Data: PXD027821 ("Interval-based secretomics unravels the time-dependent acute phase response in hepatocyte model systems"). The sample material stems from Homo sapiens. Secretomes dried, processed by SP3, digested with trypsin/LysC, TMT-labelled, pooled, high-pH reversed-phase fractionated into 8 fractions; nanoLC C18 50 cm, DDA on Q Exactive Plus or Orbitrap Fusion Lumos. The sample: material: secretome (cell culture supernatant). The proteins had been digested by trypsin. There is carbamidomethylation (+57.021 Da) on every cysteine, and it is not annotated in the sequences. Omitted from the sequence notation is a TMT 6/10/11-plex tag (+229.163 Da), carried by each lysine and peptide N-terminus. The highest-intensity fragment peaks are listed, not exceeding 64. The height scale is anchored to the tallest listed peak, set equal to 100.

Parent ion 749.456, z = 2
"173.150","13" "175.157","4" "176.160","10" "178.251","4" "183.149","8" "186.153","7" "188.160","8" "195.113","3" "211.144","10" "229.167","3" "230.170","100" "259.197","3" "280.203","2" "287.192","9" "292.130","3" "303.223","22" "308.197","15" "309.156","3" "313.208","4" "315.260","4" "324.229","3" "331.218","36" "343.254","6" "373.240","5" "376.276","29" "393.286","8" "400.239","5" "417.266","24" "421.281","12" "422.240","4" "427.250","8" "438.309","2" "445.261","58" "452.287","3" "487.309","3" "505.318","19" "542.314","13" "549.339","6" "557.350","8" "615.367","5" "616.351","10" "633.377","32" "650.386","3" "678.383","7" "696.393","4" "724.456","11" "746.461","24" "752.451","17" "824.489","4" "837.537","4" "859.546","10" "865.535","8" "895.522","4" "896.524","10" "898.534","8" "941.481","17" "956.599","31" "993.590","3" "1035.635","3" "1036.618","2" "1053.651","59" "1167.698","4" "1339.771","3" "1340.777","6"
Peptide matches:
1) TNPPLIQEK [near certain]
Mods: only the fixed ones
Formula: C62[13C]8H118N14[15N]2O19
Backbone bonds with an ion: 8 of 8
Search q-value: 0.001
Taxon: Homo sapiens
Measured neutral mass: 1496.897 Da
Residues the ladder does not order: none
Fragment annotation: {"230.17": "cleaved tag", "1053.65": "y7", "445.26": "b2", "331.22": "b1", "633.38": "y3", "956.60": "y6", "376.28": "y1", "746.46": "y4", "417.27": "a2", "303.22": "a1", "505.32": "y2", "752.45": "b5", "308.20": "internal PPL", "542.31": "b3", "421.28": "internal PPLI", "724.46": "a5", "211.14": "internal PL", "616.35": "y3-NH3", "859.55": "y5", "183.15": "internal PL-CO", "427.25": "b2-H2O", "865.54": "b6", "678.38": "internal PPLIQE", "549.34": "internal PPLIQ", "615.37": "y3-H2O", "1167.70": "y8", "837.54": "a6", "422.24": "internal NPPL", "452.29": "internal PLIQ", "993.59": "b7", "324.23": "internal PLI", "195.11": "internal PP", "487.31": "y2-H2O", "1035.64": "y7-H2O", "309.16": "internal NPP", "1036.62": "y7-NH3"}